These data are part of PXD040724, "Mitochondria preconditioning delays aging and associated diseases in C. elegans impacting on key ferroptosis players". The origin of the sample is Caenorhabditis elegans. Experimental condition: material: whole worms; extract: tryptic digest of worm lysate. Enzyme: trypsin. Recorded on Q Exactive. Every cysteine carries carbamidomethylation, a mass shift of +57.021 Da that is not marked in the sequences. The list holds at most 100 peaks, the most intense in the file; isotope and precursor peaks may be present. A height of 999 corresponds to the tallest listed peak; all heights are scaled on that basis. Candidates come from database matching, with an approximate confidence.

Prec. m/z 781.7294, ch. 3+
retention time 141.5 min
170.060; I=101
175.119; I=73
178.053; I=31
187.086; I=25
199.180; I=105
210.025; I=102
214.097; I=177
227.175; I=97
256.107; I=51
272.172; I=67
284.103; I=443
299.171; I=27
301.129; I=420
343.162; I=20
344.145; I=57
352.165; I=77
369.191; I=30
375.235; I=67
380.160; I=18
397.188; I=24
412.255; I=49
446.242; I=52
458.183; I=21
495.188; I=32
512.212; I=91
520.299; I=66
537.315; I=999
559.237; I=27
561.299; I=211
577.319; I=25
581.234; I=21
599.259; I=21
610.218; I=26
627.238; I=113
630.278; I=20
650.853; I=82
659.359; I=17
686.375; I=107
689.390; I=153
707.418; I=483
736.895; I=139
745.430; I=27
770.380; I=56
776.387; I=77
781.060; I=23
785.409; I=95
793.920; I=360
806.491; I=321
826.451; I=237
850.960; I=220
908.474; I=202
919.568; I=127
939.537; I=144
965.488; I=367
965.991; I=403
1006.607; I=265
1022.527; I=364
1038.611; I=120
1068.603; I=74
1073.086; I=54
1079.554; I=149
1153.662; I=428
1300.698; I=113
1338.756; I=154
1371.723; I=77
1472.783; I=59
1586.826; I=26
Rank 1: WNIDDINTAFDVLHKGESLR
Certainty: secure, 99%
Alternatives: n/a
Bond coverage: 14 of 19 | Neutral mass: 2342.166 Da
Assignments: 175.119 = y1, 284.103 = b2-NH3, 301.129 = b2, 343.162 = int NID, 344.145 = int IDD, 375.235 = y3, 397.188 = b3-NH3, 512.212 = b4-NH3, 561.299 = y5, 577.319 = y10++, 627.238 = b5-NH3, 650.853 = y11++, 686.375 = y12++, 689.390 = y6, 736.895 = y13++, 785.409 = y14-NH3++, 793.920 = y14++, 826.451 = y7, 939.537 = y8, 965.488 = y17++, 965.991 = y17++ 13C, 1038.611 = y9, 1300.698 = y11, 1472.783 = y13, 1586.826 = y14